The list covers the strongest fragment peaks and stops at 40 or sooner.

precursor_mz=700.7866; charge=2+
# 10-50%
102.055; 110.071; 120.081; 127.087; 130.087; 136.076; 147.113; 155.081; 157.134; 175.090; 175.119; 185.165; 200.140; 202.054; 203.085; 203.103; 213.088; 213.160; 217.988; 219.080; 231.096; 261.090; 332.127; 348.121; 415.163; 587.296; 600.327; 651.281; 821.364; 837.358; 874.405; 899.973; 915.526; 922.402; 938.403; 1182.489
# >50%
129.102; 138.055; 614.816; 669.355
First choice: AM(+15.99)EMTWNNMEK
Confidence: moderate, 65%
Not ruled out: AMEMTWNNM(+15.99)EK (very low, 35%)
Too few site-determining ions to place the modification firmly.
Taxon: Mus musculus
Measured neutral mass: 1399.559 Da
Assignments (first sequence): 129.102 (y1-H2O); 147.113 (y1); 348.121 (b3); 1182.489 (y9); 922.402 (y7); 130.087 (y1-NH3); 219.080 (b2); 821.364 (y6); 102.055 (immonium E); 155.081 (b2-CH4SO); 415.163 (b4-CH4SO)

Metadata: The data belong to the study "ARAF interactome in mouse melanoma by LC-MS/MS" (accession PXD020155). The sample was prepared from Mus musculus. Recorded for this sample: strain: NRAS-mutated mouse melanoma cells; material: cultured melanoma cells; medium: HAM F-12 with 10% fetal bovine serum; extract: anti-ARAF immunoprecipitation, on-bead tryptic digest. Protease used: trypsin. Spectra were recorded on Q Exactive HF-X using HCD fragmentation.